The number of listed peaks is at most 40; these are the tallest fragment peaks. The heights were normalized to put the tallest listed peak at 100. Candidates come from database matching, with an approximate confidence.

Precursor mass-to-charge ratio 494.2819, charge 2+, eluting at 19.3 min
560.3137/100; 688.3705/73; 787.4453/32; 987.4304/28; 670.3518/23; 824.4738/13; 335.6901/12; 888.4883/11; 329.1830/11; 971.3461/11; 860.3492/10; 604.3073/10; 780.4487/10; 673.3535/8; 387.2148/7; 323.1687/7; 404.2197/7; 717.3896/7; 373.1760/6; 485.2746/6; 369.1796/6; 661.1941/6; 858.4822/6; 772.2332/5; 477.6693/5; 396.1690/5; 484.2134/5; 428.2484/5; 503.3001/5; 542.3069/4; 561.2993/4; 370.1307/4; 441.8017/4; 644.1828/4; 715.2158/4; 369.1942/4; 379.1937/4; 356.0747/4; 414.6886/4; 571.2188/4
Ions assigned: 329.18 (internal TVQ) | 335.69 (y7-H2O++) | 428.25 (b4) | 485.27 (b5) | 503.30 (y5) | 542.31 (y6-H2O) | 560.31 (y6) | 670.35 (y7-H2O) | 688.37 (y7) | 787.45 (y8) | 888.49 (y9)
Ranking:
#1 VTVQGTVAGR (almost certain)
Formula: C41H74N14O14
Monoisotopic mass: 986.5509 Da
Error: -1.7 ppm
Share of listed intensity explained: 58%
Backbone bonds with an ion: 5 of 9
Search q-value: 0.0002
From protein: Cell wall hydrolase family protein (CCNA_02965, A0A0H3CB37)
Organism: Caulobacter vibrioides
Neutral mass: 986.549 Da
Residues the ladder does not order: T6-R10

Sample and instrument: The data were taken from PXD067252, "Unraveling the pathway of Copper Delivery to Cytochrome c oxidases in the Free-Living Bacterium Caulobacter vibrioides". Organism(s): Caulobacter vibrioides NA1000. Experimental condition: strain: NA1000; material: whole cells. Enzyme used for proteolysis: trypsin. Acquisition instrument: timsTOF Pro.